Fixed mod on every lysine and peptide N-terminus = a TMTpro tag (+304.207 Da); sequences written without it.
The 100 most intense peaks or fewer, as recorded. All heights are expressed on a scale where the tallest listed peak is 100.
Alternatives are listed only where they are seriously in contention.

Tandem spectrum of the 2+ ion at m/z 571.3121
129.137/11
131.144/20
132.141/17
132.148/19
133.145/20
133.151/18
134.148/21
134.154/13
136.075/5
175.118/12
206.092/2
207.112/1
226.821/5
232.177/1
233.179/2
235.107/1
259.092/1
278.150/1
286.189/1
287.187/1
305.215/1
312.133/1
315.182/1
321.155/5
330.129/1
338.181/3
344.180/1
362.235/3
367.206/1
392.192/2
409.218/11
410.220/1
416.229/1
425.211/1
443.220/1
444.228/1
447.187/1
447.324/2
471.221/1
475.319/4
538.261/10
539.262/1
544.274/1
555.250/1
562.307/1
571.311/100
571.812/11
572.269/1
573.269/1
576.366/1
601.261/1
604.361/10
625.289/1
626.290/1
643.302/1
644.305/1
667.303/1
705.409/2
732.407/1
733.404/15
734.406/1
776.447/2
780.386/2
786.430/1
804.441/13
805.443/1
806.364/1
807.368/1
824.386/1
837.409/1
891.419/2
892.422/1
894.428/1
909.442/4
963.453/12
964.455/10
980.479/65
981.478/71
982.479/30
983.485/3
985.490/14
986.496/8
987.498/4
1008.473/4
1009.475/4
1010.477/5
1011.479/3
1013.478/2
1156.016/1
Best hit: GIEEAYR
Confidence: almost certain
Modified residues: only the fixed ones
Formula: C44[13C]7H81N11[15N]2O16
Monoisotopic mass: 1140.6100 Da
Error: -0.3 ppm
Share of listed intensity explained: 57%
Bonds covered: 6 of 6
Peak annotations: 129.137 [reporter ion], 131.144 [reporter ion], 132.141 [reporter ion], 132.148 [reporter ion], 133.145 [reporter ion], 133.151 [reporter ion], 134.148 [reporter ion], 134.154 [reporter ion], 136.075 [imm Y], 175.118 [y1], 305.215 [cleaved tag], 321.155 [y2-NH3], 330.129 [int. EEA], 338.181 [y2], 362.235 [b1], 392.192 [y3-NH3], 409.218 [y3], 410.220 [y3 M+1], 447.324 [a2], 475.319 [b2], 538.261 [y4], 539.262 [y4 M+1], 562.307 [p-H2O²⁺], 571.311 [p²⁺], 571.812 [p²⁺ M+1], 576.366 [a3], 604.361 [b3], 667.303 [y5], 705.409 [a4], 733.404 [b4], 734.406 [b4 M+1], 776.447 [a5], 780.386 [y6], 786.430 [b5-H2O], 804.441 [b5], 805.443 [b5 M+1]

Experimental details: The peptides result from digestion with trypsin. MS/MS acquired on Orbitrap Fusion Lumos.